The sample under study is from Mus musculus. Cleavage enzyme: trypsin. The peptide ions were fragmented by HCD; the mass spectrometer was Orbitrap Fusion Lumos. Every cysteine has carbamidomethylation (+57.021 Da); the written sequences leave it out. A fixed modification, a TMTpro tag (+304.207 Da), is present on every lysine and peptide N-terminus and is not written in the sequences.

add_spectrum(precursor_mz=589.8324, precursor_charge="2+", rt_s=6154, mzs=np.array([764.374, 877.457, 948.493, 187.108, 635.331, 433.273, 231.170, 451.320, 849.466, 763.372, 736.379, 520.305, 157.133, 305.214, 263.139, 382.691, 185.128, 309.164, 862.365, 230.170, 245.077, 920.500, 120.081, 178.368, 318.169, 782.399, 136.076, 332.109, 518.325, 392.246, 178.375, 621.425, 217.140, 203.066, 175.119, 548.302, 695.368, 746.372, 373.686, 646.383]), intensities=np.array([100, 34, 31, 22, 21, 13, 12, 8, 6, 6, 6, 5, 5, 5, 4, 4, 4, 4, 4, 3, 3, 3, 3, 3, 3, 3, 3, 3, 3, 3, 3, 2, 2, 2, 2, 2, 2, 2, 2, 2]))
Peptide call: QSDELALV
Conf.: almost certain, 99%
Runners-up: none close
Modifications: only the fixed ones | Error: -1.1 ppm | Bond coverage: 6 of 7 | Cleavage: one end was not made by the enzyme | Order not shown by the fragments: L7-V8
Peak annotations: 157.133 internal LA-CO, 185.128 internal LA, 203.066 internal SD, 231.170 y2, 245.077 internal DE, 305.214 intact tag, 332.109 internal SDE, 433.273 b1, 520.305 b2, 635.331 b3, 736.379 a4, 764.374 b4, 849.466 a5, 877.457 b5, 920.500 a6, 948.493 b6